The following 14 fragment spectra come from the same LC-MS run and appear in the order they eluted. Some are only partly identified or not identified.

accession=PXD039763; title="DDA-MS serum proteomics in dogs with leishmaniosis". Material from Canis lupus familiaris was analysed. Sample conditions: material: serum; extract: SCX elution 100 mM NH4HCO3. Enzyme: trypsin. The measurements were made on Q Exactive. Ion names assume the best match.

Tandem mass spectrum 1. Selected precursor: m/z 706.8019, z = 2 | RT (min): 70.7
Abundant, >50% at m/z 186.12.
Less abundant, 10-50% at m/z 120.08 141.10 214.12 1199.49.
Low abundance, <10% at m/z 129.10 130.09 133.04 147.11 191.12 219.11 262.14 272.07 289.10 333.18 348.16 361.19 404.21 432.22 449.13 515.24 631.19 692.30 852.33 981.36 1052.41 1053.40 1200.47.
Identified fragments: {"immonium F": 120.08, "y(1)-H2O": 129.10, "y(1)-NH3": 130.09, "immonium C(cam)": 133.04, "y(1)": 147.11, "a(2)": 186.12, "int FA-CO": 191.12, "b(2)": 214.12, "int FA": 219.11, "y(2)": 262.14, "int C[Carbamidomethyl]Q": 289.10, "y(3)": 333.18, "int FAE": 348.16, "b(3)": 361.19, "y(4)": 404.21, "b(4)": 432.22, "int C[Carbamidomethyl]C[Carbamidomethyl]Q": 449.13, "y(5)-NH3": 515.24, "y(6)": 692.30, "y(7)": 852.33, "y(8)": 981.36, "y(9)": 1052.41, "y(10)": 1199.49}
Best candidate: [Carbamidomethyl]-GVFAEC[Carbamidomethyl]C[Carbamidomethyl]QAADK, 0.70

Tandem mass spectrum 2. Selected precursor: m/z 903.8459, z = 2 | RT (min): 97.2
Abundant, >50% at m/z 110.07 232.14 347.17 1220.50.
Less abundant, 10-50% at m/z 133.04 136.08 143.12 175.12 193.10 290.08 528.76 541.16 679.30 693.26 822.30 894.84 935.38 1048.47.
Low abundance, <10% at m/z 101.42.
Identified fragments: {"immonium H": 110.07, "immonium C(cam)": 133.04, "y(1)": 175.12, "b(2)": 290.08, "y(2)": 347.17, "y(11)^2": 679.30, "y(5)": 693.26, "y(6)": 822.30, "precursor-H2O^2": 894.84, "y(7)": 935.38, "y(8)": 1048.47, "y(10)": 1220.50}
Best candidate: EC[Carbamidomethyl]C[Carbamidomethyl]HGDLLEC[Carbamidomethyl]ADD[Carbamidomethyl]R, 0.70

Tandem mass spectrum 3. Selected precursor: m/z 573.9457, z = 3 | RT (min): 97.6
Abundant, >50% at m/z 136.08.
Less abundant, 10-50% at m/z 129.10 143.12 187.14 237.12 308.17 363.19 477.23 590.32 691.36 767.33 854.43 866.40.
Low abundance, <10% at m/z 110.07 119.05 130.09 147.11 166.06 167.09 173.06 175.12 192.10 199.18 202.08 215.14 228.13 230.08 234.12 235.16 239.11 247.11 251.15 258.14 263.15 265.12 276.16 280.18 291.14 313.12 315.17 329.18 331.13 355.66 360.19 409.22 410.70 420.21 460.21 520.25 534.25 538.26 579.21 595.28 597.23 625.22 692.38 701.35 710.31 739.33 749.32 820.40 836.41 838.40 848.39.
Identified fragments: {"immonium H": 110.07, "y(1)-H2O": 129.10, "y(1)-NH3": 130.09, "immonium Y": 136.08, "y(1)": 147.11, "int GD": 173.06, "int TL-CO": 187.14, "int NS": 202.08, "int TL": 215.14, "int LN": 228.13, "int GDG": 230.08, "int YT-CO": 237.12, "int YT-H2O": 247.11, "y(2)-H2O": 258.14, "int YT": 265.12, "y(2)": 276.16, "a(2)": 280.18, "b(2)": 308.17, "int NSE-H2O": 313.12, "int LNS": 315.17, "int TLN": 329.18, "int NSE": 331.13, "b(6)^2": 355.66, "y(3)": 363.19, "b(3)": 409.22, "y(4)-NH3": 460.21, "y(4)": 477.23, "b(4)-H2O": 520.25, "b(4)": 538.26, "y(5)": 590.32, "b(5)": 595.28, "y(6)": 691.36, "b(6)": 710.31, "a(7)": 739.33, "b(7)-H2O": 749.32, "b(7)": 767.33, "y(7)-H2O": 836.41, "a(8)": 838.40, "b(8)-H2O": 848.39, "y(7)": 854.43, "b(8)": 866.40}
Best candidate: LH[Carbamidomethyl]TEGDGVYTLNSEK, 0.50 / [Carbamidomethyl]-LHTEGDGVYTLNSEK, 0.25
The fragments leave the site open.

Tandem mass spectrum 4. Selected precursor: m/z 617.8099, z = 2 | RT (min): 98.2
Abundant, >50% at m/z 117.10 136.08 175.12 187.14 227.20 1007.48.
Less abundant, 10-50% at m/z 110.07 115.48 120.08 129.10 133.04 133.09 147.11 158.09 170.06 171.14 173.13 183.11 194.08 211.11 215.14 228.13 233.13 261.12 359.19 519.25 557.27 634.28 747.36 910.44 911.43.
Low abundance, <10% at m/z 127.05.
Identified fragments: {"immonium F": 120.08, "y(1)-H2O": 129.10, "immonium Y": 136.08, "y(1)": 147.11, "b(2)-NH3": 211.11, "b(2)": 228.13, "y(4)": 519.25, "y(5)": 634.28, "y(6)": 747.36, "y(7)": 910.44, "y(8)": 1007.48}
Best candidate: VQPYLDD[Dehydrated]FQK, 0.80 / VQPYLD[Dehydrated]DFQK, 0.05
The fragments leave the site open.
Protein's organism: Canis lupus

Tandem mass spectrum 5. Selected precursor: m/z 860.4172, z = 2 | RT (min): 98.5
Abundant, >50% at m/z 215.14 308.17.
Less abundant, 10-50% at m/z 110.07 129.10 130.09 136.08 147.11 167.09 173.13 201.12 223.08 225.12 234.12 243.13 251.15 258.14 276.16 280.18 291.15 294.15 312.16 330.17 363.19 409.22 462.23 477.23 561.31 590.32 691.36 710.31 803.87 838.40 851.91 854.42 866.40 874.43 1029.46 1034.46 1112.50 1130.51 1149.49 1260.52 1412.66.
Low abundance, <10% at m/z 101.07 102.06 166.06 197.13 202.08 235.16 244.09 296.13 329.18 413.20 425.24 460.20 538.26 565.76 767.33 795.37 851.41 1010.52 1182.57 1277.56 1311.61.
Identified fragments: {"immonium E": 102.06, "immonium H": 110.07, "y(1)-H2O": 129.10, "y(1)-NH3": 130.09, "immonium Y": 136.08, "y(1)": 147.11, "int TL-H2O": 197.13, "int NS": 202.08, "int TL": 215.14, "y(2)-H2O": 258.14, "y(2)": 276.16, "a(2)": 280.18, "int H[Carbamidomethyl]T": 296.13, "b(2)": 308.17, "int TLN": 329.18, "y(3)": 363.19, "b(3)": 409.22, "y(4)-NH3": 460.20, "y(4)": 477.23, "b(4)": 538.26, "b(10)^2": 565.76, "y(5)": 590.32, "y(6)": 691.36, "b(6)": 710.31, "b(7)": 767.33, "y(14)^2": 803.87, "a(8)": 838.40, "precursor-H2O^2": 851.41, "precursor-H2O^2+i": 851.91, "y(7)": 854.42, "b(8)": 866.40, "y(9)": 1010.52, "b(9)": 1029.46, "b(10)-H2O": 1112.50, "b(10)": 1130.51, "y(11)": 1182.57, "y(12)": 1311.61, "y(13)": 1412.66}
Best candidate: LH[Carbamidomethyl]TEGDGVYTLNSEK, 0.75

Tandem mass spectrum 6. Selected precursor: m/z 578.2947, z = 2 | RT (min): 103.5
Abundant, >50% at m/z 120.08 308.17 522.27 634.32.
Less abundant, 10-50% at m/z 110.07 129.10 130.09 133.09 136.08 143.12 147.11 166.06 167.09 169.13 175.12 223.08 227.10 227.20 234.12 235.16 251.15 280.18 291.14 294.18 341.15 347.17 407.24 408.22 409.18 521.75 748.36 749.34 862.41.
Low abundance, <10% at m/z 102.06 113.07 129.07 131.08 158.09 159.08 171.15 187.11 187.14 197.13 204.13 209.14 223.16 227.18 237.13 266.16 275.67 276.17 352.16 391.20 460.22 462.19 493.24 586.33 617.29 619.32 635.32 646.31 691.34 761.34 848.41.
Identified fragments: {"immonium E": 102.06, "immonium H": 110.07, "immonium F": 120.08, "y(1)-H2O": 129.10, "y(1)-NH3": 130.09, "a(1)": 143.12, "y(1)": 147.11, "int HV-CO": 209.14, "int PE": 227.10, "int HV": 237.13, "y(2)-H2O": 276.17, "a(2)": 280.18, "y(2)": 294.18, "b(2)": 308.17, "int PEN": 341.15, "int HVD": 352.16, "y(3)-NH3": 391.20, "b(3)": 407.24, "y(3)": 408.22, "y(8)^2": 493.24, "b(4)": 522.27, "y(5)-NH3": 617.29, "b(5)": 619.32, "y(5)": 634.32, "b(6)": 748.36, "y(6)": 749.34, "y(7)": 848.41, "b(7)": 862.41}
Best candidate: [Carbamidomethyl]-LHVDPENFK, 0.40 / LH[Carbamidomethyl]VDPENFK, 0.35
The fragments leave the site open.

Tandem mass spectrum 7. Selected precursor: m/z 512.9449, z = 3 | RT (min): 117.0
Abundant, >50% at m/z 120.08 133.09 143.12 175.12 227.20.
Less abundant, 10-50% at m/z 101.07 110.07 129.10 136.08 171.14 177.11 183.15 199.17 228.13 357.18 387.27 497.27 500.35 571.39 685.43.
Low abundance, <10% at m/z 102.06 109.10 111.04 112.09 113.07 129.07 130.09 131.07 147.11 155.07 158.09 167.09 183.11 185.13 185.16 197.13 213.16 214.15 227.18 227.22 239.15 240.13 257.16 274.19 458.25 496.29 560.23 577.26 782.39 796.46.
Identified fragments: {"immonium Q": 101.07, "immonium E": 102.06, "immonium R-NH3": 112.09, "immonium F": 120.08, "immonium Y": 136.08, "a(1)": 143.12, "y(1)-NH3": 158.09, "y(1)": 175.12, "int AL": 185.13, "int LV-CO": 185.16, "int LV": 213.16, "int LL": 227.18, "b(2)": 228.13, "y(2)-NH3": 257.16, "y(2)": 274.19, "b(3)": 357.18, "y(3)": 387.27, "y(4)": 500.35, "y(5)": 571.39, "b(5)": 577.26, "y(6)": 685.43, "y(7)-NH3": 796.46}
Best candidate: [Carbamidomethyl]-LGEYGFQNALLVR, 0.35 / [Carbamidomethyl]-LGEYGFQNALIVR, 0.35
Leucine and isoleucine cannot be told apart here.

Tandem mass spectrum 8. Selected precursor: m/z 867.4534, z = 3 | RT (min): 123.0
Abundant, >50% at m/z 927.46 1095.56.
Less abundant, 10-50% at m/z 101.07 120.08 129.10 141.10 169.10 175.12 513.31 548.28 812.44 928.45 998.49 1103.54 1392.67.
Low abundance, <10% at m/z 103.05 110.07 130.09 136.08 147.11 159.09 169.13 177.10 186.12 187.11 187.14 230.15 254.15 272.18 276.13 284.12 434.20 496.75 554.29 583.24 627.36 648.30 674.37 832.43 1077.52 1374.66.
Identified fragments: {"immonium Q": 101.07, "immonium F": 120.08, "int PA-CO": 141.10, "int PA": 169.10, "y(1)": 175.12, "b(2)": 230.15, "int FQ": 276.13, "int PAN[Deamidated]": 284.12, "int TGFQ": 434.20, "y(4)": 513.31, "y(10)^2": 548.28, "b(10)^2": 554.29, "int PAN[Deamidated]GQN": 583.24, "y(5)": 627.36, "b(6)": 674.37, "y(7)": 812.44, "b(8)": 832.43, "y(8)": 927.46, "y(10)": 1095.56}
Best candidate: TKTETITGFQVDAIPAN[Deamidated]GQNPIQR, 0.90
Intensity explained: 71%; Cleavages seen: 10 of 23

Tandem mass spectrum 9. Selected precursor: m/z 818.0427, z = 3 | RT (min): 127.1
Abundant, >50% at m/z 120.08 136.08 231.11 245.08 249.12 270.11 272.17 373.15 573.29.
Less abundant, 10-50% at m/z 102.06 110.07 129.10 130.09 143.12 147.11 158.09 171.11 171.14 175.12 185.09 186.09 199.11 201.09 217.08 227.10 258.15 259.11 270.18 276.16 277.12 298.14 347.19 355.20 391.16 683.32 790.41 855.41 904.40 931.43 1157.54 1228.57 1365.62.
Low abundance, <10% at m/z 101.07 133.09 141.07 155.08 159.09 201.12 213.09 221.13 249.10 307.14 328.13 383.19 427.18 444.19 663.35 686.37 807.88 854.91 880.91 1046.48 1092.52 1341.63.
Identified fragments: {"a(1)": 102.06, "immonium H": 110.07, "immonium F": 120.08, "y(1)-H2O": 129.10, "y(1)-NH3": 130.09, "y(1)": 147.11, "int PE-CO": 199.11, "int AE": 201.09, "int PE": 227.10, "a(2)": 249.12, "y(2)-H2O": 258.15, "b(2)-H2O": 259.11, "y(2)": 276.16, "b(2)": 277.12, "int PEA": 298.14, "y(3)": 347.19, "b(3)-H2O": 373.15, "b(3)": 391.16, "int PEAE": 427.18, "b(4)-H2O": 444.19, "y(5)": 573.29, "y(12)^2": 683.32, "y(6)": 686.37, "y(15)^2": 880.91, "y(16)^2": 931.43, "y(10)": 1157.54, "y(11)": 1228.57, "y(12)": 1365.62}
Best candidate: EFNAETFTFHAD[Dehydrated]LC[Carbamidomethyl]TLPEAEK, 0.70 / EFNAETFTFHADLC[Carbamidomethyl]T[Dehydrated]LPEAEK, 0.15
The fragments leave the site open.
Protein's organism: Canis lupus

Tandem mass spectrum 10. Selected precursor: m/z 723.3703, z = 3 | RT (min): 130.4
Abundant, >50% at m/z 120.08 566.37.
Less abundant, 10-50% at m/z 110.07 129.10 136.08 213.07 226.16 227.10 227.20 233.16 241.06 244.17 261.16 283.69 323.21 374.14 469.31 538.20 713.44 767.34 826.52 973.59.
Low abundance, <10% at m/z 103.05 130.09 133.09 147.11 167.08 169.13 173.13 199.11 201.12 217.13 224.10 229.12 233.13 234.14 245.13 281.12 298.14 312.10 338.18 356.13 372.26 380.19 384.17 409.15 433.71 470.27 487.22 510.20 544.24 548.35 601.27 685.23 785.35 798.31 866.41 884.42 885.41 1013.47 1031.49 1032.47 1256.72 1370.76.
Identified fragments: {"immonium F": 120.08, "y(1)-H2O": 129.10, "y(1)-NH3": 130.09, "y(1)": 147.11, "int PE-CO": 199.11, "a(2)": 213.07, "int FP-CO": 217.13, "y(2)-H2O": 226.16, "int PE": 227.10, "int FI-CO": 233.16, "b(2)": 241.06, "y(2)": 244.17, "int FP": 245.13, "int FI": 261.16, "y(5)^2": 283.69, "int APE": 298.14, "b(3)": 312.10, "int PPK": 323.21, "int PEM[Oxidation]-H2O": 356.13, "y(3)": 372.26, "int PEM[Oxidation]": 374.14, "b(4)": 409.15, "y(4)": 469.31, "int PEM[Oxidation]L": 487.22, "a(5)": 510.20, "b(5)": 538.20, "int PEM[Oxidation]LG": 544.24, "y(5)": 566.37, "int PEM[Oxidation]LGG": 601.27, "b(6)": 685.23, "y(6)": 713.44, "b(7)": 798.31, "y(7)": 826.52, "y(8)": 973.59}
Best candidate: C[Pyro-carbamidomethyl]PAPEM[Oxidation]LGGPSVFIFPPKPK, 0.75

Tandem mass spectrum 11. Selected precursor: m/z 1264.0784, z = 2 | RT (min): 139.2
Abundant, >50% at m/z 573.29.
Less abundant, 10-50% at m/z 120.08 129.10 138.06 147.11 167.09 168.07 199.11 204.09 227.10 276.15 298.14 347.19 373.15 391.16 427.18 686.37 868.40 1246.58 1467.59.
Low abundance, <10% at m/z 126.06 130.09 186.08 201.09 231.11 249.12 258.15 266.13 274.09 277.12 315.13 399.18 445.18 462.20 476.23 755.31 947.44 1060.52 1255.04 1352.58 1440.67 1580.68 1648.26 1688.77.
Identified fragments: {"immonium F": 120.08, "y(1)-H2O": 129.10, "y(1)-NH3": 130.09, "y(1)": 147.11, "int PE-CO": 199.11, "int AE": 201.09, "int PE": 227.10, "a(2)": 249.12, "y(2)-H2O": 258.15, "y(2)": 276.15, "b(2)": 277.12, "int PEA": 298.14, "int NAE": 315.13, "y(3)": 347.19, "b(3)-H2O": 373.15, "b(3)": 391.16, "int PEAE": 427.18, "b(4)": 462.20, "y(4)": 476.23, "y(5)": 573.29, "y(6)": 686.37, "y(8)": 947.44, "y(9)": 1060.52, "y(11)": 1246.58, "precursor-H2O^2": 1255.04, "b(11)": 1352.58, "y(12)": 1440.67, "b(12)": 1467.59, "b(13)": 1580.68, "y(14)": 1688.77}
Best candidate: EFNAETFTFH[Carbamidomethyl]ADLC[Carbamidomethyl]TLPEAEK, 0.90
Intensity explained: 77%; Cleavages seen: 15 of 20; Protein's organism: Canis lupus

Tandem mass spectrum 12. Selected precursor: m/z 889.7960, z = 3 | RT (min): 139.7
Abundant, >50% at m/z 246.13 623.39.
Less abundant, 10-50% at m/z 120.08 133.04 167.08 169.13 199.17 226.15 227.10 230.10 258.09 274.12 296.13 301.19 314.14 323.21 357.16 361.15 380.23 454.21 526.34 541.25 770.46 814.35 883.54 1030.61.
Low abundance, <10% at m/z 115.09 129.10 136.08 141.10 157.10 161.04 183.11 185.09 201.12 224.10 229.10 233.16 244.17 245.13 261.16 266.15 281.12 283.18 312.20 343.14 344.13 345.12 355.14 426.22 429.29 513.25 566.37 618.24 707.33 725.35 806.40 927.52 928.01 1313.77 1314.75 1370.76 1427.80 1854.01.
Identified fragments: {"immonium F": 120.08, "y(1)-H2O": 129.10, "a(1)": 133.04, "int SP-CO": 157.10, "int SP-H2O": 167.08, "int IS-H2O": 183.11, "int SP": 185.09, "int IS": 201.12, "y(2)-H2O": 226.15, "int PE": 227.10, "int PC[Carbamidomethyl]-CO": 230.10, "int FI-CO": 233.16, "y(2)": 244.17, "int FP": 245.13, "a(2)": 246.13, "int PC[Carbamidomethyl]": 258.09, "int FI": 261.16, "b(2)": 274.12, "int PK[Carbamidomethyl]": 283.18, "int PES-H2O": 296.13, "y(5)^2": 312.20, "int PES": 314.14, "b(3)-H2O": 343.14, "int SPC[Carbamidomethyl]": 345.12, "int PC[Carbamidomethyl]P": 355.14, "int C[Carbamidomethyl]PV": 357.16, "b(3)": 361.15, "int PPK[Carbamidomethyl]": 380.23, "y(3)": 429.29, "int PC[Carbamidomethyl]PV": 454.21, "y(4)": 526.34, "b(5)": 618.24, "y(5)": 623.39, "y(6)": 770.46, "b(7)": 814.35, "y(7)": 883.54, "y(17)^2": 927.52, "y(8)": 1030.61, "y(11)": 1313.77, "y(12)": 1370.76, "y(13)": 1427.80, "y(17)": 1854.01}
Best candidate: C[Carbamidomethyl]ISPC[Carbamidomethyl]PVPESLGGPSVFIFPPK[Carbamidomethyl]PK, 0.65

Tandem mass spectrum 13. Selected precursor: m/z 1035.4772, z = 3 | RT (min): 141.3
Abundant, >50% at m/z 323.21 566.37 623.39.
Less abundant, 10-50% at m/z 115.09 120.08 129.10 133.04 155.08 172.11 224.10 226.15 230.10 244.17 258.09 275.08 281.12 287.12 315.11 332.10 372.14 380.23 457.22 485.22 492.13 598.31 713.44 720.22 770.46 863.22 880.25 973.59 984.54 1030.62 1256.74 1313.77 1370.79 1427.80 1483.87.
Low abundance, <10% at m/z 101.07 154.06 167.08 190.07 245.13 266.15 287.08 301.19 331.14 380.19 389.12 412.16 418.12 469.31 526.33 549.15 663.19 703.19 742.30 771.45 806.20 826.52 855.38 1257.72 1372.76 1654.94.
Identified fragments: {"immonium F": 120.08, "y(1)-H2O": 129.10, "immonium C(cam)": 133.04, "a(1)": 190.07, "y(2)-H2O": 226.15, "y(2)": 244.17, "int GC[Carbamidomethyl]G": 275.08, "int C[Carbamidomethyl]PG": 315.11, "int PPK": 323.21, "int C[Carbamidomethyl]GL": 331.14, "b(2)": 332.10, "int NC[Carbamidomethyl]P": 372.14, "int NC[Carbamidomethyl]N": 389.12, "int PC[Carbamidomethyl]PG": 412.16, "int C[Carbamidomethyl]PC[Carbamidomethyl]": 418.12, "y(4)": 469.31, "int PGC[Carbamidomethyl]GL": 485.22, "b(3)": 492.13, "int C[Carbamidomethyl]NNC[Carbamidomethyl]": 549.15, "y(5)": 566.37, "int PGC[Carbamidomethyl]GLL": 598.31, "b(5)-NH3": 703.19, "y(6)": 713.44, "b(5)": 720.22, "y(7)": 826.52, "b(6)-NH3": 863.22, "b(6)": 880.25, "y(8)": 973.59, "y(19)^2": 984.54, "y(11)": 1256.74, "y(12)": 1313.77, "y(13)": 1370.79, "y(14)": 1483.87}
Best candidate: [Carbamidomethyl]-C[Carbamidomethyl]NC[Carbamidomethyl]NNC[Carbamidomethyl]PC[Carbamidomethyl]PGC[Carbamidomethyl]GLLGGPSVFIFPPKPK, 0.70

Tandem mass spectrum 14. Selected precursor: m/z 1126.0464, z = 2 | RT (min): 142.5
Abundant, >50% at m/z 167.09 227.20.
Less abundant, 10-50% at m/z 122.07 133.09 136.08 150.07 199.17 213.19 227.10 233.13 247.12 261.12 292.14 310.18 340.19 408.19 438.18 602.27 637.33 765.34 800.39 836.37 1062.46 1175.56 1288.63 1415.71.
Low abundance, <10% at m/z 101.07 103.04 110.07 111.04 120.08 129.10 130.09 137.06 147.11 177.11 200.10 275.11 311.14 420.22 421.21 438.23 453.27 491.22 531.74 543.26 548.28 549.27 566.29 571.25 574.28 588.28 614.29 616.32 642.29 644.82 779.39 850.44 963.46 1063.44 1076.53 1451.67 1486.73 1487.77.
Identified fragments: {"immonium Q": 101.07, "immonium H": 110.07, "immonium F": 120.08, "y(1)-H2O": 129.10, "y(1)-NH3": 130.09, "immonium Y": 136.08, "y(1)": 147.11, "a(1)": 167.09, "int AQ": 200.10, "int PE": 227.10, "int PY-CO": 233.13, "int PY": 261.12, "b(2)": 292.14, "y(2)": 310.18, "int YF": 311.14, "int PEL": 340.19, "int PYF": 408.19, "y(3)-H2O": 420.22, "y(3)-NH3": 421.21, "y(3)": 438.23, "int PELL": 453.27, "int YAQQ": 491.22, "b(8)^2": 531.74, "y(4)-H2O": 548.28, "y(4)-NH3": 549.27, "y(4)": 566.29, "int PYFY": 571.25, "b(9)^2": 588.28, "b(4)": 602.27, "y(5)": 637.33, "int PYFYA": 642.29, "b(10)^2": 644.82, "b(5)": 765.34, "int PELLYY": 779.39, "y(6)": 800.39, "b(6)": 836.37, "y(7)": 963.46, "b(8)": 1062.46, "y(8)": 1076.53, "b(9)": 1175.56, "b(10)": 1288.63, "y(11)": 1415.71, "b(11)": 1451.67}
Best candidate: H[Carbamidomethyl]PYFYAPELLYYAQQYK, 0.70